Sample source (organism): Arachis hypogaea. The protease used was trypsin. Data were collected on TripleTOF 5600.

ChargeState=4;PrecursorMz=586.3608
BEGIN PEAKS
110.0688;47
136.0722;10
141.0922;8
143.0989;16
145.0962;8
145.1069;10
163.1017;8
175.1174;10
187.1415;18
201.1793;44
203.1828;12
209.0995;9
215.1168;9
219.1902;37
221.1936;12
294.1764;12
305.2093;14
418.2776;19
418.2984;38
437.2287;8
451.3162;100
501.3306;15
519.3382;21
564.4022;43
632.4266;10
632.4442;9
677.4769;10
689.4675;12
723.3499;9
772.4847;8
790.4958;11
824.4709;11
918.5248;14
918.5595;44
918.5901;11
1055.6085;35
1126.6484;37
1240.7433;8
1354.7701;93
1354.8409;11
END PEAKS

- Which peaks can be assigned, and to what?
  110.0688: immonium H, 305.2093: whole tag, 418.2984: b1, 451.3162: y1, 501.3306: b2-18, 519.3382: b2, 564.4022: y2, 632.4266: b3, 677.4769: y3, 772.4847: b5-18, 790.4958: b5, 824.4709: b13-18^2, 918.5595: b6, 1055.6085: b7, 1126.6484: b8, 1354.7701: b10

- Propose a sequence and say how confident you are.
  [+304.2054]-LTIGTQHALDPLTLIK[+304.2054] (near certain, 99%)